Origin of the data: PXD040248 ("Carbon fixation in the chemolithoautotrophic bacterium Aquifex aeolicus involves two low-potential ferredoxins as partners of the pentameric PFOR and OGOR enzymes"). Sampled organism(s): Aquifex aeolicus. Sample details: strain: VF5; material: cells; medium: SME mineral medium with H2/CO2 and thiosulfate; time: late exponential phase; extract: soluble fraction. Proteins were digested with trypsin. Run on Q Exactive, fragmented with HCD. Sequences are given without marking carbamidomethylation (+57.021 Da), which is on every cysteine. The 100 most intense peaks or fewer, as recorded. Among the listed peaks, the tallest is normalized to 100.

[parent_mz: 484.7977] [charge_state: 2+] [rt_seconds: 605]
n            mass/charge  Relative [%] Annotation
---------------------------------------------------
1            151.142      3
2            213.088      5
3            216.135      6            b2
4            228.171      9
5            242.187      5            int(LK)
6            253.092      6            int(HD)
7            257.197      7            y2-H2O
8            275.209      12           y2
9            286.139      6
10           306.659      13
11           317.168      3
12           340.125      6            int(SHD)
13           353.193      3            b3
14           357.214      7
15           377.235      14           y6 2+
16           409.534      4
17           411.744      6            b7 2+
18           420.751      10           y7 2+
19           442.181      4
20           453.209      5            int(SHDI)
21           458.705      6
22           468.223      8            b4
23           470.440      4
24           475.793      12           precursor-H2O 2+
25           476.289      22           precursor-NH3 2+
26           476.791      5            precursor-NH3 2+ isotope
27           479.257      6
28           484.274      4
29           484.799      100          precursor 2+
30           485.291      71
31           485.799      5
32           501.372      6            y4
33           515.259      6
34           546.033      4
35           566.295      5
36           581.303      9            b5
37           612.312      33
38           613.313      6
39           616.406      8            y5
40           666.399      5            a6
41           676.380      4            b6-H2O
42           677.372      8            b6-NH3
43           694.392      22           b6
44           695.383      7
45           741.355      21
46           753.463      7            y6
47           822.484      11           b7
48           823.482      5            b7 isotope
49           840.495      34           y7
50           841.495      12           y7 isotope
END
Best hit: KSHDILKK
Posterior probability: 99%
Modified residues: none
Monoisotopic mass: 967.5815 Da
Precursor mass error: -0.6 ppm
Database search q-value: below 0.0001
Protein: Glutamate synthase [NADPH] large chain (gltB, O67512)
Organism: Aquifex aeolicus